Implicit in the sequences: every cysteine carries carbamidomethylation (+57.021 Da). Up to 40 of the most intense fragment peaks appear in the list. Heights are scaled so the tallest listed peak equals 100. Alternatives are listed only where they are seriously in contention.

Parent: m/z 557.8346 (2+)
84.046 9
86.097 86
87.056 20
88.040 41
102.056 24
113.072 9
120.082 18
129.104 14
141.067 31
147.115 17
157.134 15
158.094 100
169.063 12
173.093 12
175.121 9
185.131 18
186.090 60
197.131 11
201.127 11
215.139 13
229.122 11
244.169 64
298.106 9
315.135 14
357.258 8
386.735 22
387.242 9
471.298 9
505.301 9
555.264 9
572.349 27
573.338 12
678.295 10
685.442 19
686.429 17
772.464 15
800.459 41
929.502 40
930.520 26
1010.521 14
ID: LATGPGIASTVK [65%]
Labelled peaks:
84.046 9 unassigned
86.097 86 immonium L/I
87.056 20 unassigned
88.040 41 unassigned
102.056 24 unassigned
113.072 9 unassigned
120.082 18 unassigned
129.104 14 y1-H2O
141.067 31 unassigned
147.115 17 y1
157.134 15 a2
158.094 100 unassigned
169.063 12 unassigned
173.093 12 unassigned
175.121 9 unassigned
185.131 18 b2
186.090 60 unassigned
197.131 11 unassigned
201.127 11 unassigned
215.139 13 unassigned
229.122 11 unassigned
244.169 64 unassigned
298.106 9 unassigned
315.135 14 unassigned
357.258 8 unassigned
386.735 22 y8 2+
387.242 9 unassigned
471.298 9 unassigned
505.301 9 y5
555.264 9 unassigned
572.349 27 unassigned
573.338 12 unassigned
678.295 10 unassigned
685.442 19 unassigned
686.429 17 unassigned
772.464 15 y8
800.459 41 unassigned
929.502 40 unassigned
930.520 26 y10
1010.521 14 unassigned

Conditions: The sample was taken from Homo sapiens. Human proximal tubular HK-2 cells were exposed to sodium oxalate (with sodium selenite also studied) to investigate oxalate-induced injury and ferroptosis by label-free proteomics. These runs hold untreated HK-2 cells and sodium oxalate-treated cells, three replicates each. Recorded for this sample: strain: HK-2; material: cells. Cleavage enzyme: trypsin. The instrument in this experiment was Q Exactive; ions were fragmented by HCD.